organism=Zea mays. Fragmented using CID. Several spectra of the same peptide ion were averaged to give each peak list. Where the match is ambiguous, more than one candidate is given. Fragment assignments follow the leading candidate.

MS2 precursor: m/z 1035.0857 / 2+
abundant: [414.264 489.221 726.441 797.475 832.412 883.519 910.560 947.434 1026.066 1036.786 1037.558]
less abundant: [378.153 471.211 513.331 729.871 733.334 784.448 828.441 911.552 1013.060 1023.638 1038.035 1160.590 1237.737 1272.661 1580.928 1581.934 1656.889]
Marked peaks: y4 = 414.26 | b5-H2O = 471.21 | b5 = 489.22 | y5 = 513.33 | y8 = 726.44 | b7 = 733.33 | y9 = 797.48 | b17++ = 828.44 | b8 = 832.41 | y18++ = 883.52 | y10 = 910.56 | y10 isotope = 911.55 | b9 = 947.43 | y11 = 1023.64 | precursor-H2O++ = 1026.07 | y13 = 1237.74 | b12 = 1272.66 | y16 = 1580.93 | y16 isotope = 1581.93
Top hit: TSDGKPFVDVLIAGGVVPGIK
Certainty: confident, 99%
Alternative assignments: -
Elemental formula: C95H157N23O28 | Monoisotopic mass: 2068.1568 Da | Share of listed intensity explained: 73% | Bond coverage: 11 of 20 | Residues the ladder does not order: T1-D3, G4-K5, P6-F7, G14-V16, P18-K21